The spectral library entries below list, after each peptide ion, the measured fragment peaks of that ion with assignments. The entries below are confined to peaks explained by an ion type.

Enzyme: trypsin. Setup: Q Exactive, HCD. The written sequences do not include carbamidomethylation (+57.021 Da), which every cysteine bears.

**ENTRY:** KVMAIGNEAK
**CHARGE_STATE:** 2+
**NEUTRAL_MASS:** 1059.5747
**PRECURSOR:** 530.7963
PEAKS
129.103 / 100% <y(1)-H2O>
130.086 / 13% <y(1)-NH3>
147.113 / 17% <y(1)>
171.113 / 9% <internal IG>
200.176 / 5% <a(2)>
203.085 / 3% <internal MA>
210.160 / 4% <b(2)-H2O>
211.145 / 5% <b(2)-NH3>
218.150 / 17% <y(2)>
228.171 / 6% <b(2)>
302.154 / 3% <internal VMA>
329.182 / 6% <y(3)-H2O>
347.191 / 4% <y(3)>
359.211 / 3% <b(3)>
414.198 / 3% <internal IGNE>
518.260 / 20% <y(5)>
631.343 / 20% <y(6)>
702.381 / 15% <y(7)>
833.418 / 37% <y(8)>
932.488 / 12% <y(9)>
Chance of being right: 99%

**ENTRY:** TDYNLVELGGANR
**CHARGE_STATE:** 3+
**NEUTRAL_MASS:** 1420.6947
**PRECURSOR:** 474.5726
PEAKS
129.066 / 20% <internal GA>
136.076 / 100% <imm Y>
158.092 / 25% <y(1)-NH3>
171.113 / 21% <internal LG>
175.119 / 81% <y(1)>
185.165 / 30% <internal LV-CO>
186.087 / 26% <internal AN>
189.086 / 12% <a(2)>
200.140 / 17% <internal NL-CO>
213.160 / 12% <internal LV>
217.082 / 23% <b(2)>
228.134 / 26% <internal NL>
229.119 / 12% <internal VE>
272.136 / 47% <y(2)-NH3>
278.114 / 62% <internal YN>
289.161 / 26% <y(2)>
300.129 / 12% <internal GGAN>
327.202 / 16% <internal NLV>
343.170 / 12% <y(3)-NH3>
360.199 / 12% <y(3)>
380.146 / 17% <b(3)>
391.196 / 20% <internal YNL>
393.139 / 16% <internal DYN>
400.195 / 15% <y(4)-NH3>
417.220 / 74% <y(4)>
457.214 / 71% <y(5)-NH3>
494.188 / 39% <b(4)>
579.279 / 12% <a(5)>
587.326 / 84% <y(6)>
590.245 / 22% <b(5)-NH3>
607.269 / 67% <b(5)>
698.356 / 22% <y(7)-H2O>
716.368 / 86% <y(7)>
Chance of being right: 99%

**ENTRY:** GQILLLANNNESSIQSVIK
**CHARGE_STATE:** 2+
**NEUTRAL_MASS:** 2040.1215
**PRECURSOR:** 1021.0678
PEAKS
169.061 / 44% <b(2)-NH3>
186.087 / 100% <b(2)>
199.181 / 21% <internal IL-CO>
227.175 / 48% <internal IL>
299.172 / 96% <b(3)>
340.259 / 38% <internal ILL>
384.262 / 19% <a(4)>
412.255 / 64% <b(4)>
446.297 / 23% <y(4)>
525.340 / 35% <b(5)>
574.355 / 25% <y(5)>
774.467 / 20% <y(7)>
1218.628 / 16% <y(11)>
1332.680 / 23% <y(12)>
1403.719 / 30% <y(13)>
1516.794 / 28% <y(14)>
Chance of being right: 99%

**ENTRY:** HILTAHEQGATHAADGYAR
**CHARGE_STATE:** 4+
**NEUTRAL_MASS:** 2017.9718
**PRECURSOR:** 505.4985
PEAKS
136.076 / 100% <imm Y>
175.120 / 10% <y(1)>
223.155 / 39% <a(2)>
251.150 / 22% <b(2)>
337.192 / 8% <b(6)^2>
346.224 / 5% <b(3)-H2O>
466.241 / 41% <y(4)>
529.777 / 5% <b(10)^2>
536.319 / 7% <b(5)>
571.291 / 6% <b(11)-H2O^2>
571.794 / 6% <b(11)-NH3^2>
580.300 / 6% <b(11)^2>
581.264 / 14% <y(5)>
652.305 / 32% <y(6)>
723.340 / 26% <y(7)>
Chance of being right: 99%

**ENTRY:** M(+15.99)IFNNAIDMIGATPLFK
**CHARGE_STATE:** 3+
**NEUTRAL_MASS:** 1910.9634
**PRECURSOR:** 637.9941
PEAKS
120.081 / 35% <imm F>
129.103 / 43% <y(1)-H2O>
130.086 / 8% <y(1)-NH3>
147.113 / 22% <y(1)>
233.132 / 19% <a(2)>
261.127 / 14% <b(2)>
276.171 / 8% <y(2)-H2O>
294.183 / 43% <y(2)>
300.129 / 9% <internal NNA>
358.213 / 7% <y(7)-H2O^2>
408.193 / 8% <b(3)>
504.319 / 83% <y(4)>
522.236 / 9% <b(4)>
605.371 / 11% <y(5)>
636.281 / 23% <b(5)>
690.293 / 12% <b(6)-NH3>
707.320 / 35% <b(6)>
733.424 / 100% <y(7)>
846.516 / 13% <y(8)>
935.430 / 23% <b(8)>
1092.575 / 13% <y(10)>
Chance of being right: 99%